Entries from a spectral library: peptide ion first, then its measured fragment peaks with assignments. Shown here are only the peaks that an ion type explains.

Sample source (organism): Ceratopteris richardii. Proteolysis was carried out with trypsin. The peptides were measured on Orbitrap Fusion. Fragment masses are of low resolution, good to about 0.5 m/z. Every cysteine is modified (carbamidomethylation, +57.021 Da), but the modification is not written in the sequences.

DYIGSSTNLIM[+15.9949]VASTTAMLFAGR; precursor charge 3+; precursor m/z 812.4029
303.08	18	y3
449.22	10	b4
450.17	44	y4
563.37	21	y5 or y11²⁺
694.46	38	y6
765.35	15	y7
838.45	15	b8
862.46	69	b17-H2O²⁺
866.43	19	y8
871.60	20	b17²⁺
936.82	42	b18²⁺
967.45	11	y9
993.66	100	b19²⁺
1022.79	46	y20²⁺
1054.71	13	y10
1064.65	10	b10
1067.40	38	b20²⁺
1102.69	46	b21²⁺
Conf.: 99%

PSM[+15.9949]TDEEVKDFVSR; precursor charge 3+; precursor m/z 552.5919
217.11	12	b4²⁺
376.32	17	y6²⁺
425.83	64	y7²⁺
490.42	16	y8²⁺
508.31	30	y4
520.40	13	y13³⁺
530.19	21	b5-H2O
623.28	63	y5
624.19	19	y5 13C
662.82	35	y11²⁺
736.47	65	y12²⁺
751.33	34	y6
779.95	100	y13²⁺
806.25	18	b7
905.27	13	b8
Conf.: 99%